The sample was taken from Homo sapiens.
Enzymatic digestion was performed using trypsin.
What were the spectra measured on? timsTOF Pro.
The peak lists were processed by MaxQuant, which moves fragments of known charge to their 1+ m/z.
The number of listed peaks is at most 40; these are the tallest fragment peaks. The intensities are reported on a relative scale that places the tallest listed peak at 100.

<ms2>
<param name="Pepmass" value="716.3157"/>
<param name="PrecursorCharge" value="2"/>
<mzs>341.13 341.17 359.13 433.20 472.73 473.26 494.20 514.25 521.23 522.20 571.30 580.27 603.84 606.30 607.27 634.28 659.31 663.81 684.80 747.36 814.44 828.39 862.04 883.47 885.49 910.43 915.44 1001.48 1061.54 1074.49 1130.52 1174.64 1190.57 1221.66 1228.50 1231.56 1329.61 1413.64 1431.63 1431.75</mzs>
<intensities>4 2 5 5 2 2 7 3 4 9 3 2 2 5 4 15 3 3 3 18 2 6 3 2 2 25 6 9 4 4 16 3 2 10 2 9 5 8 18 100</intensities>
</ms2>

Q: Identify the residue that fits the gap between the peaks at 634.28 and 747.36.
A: The peaks are 113.08 apart, matching leucine or isoleucine (L/I) with residue mass 113.08.

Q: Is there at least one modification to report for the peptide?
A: Negative.

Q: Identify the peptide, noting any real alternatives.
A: CPTGYYLNEDTR
Posterior probability: 99%
Could also be: none

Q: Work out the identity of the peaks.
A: 341.13: b4-18, 359.13: b4, 494.20: a5, 522.20: b5, 607.27: y10-18^2+, 634.28: y5, 747.36: y6, 910.43: y7, 1130.52: y9, 1231.56: y10, 1431.63: precursor

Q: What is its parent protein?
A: Fibrillin-1 (FBN1, P35555), residues 1633 to 1644.

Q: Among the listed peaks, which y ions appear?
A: y5, y6, y7, y9 and y10.

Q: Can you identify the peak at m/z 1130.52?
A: Identity of m/z 1130.52: y9 - the last 9 residues (GYYLNEDTR), charge 1+.

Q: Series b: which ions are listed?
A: b4 and b5.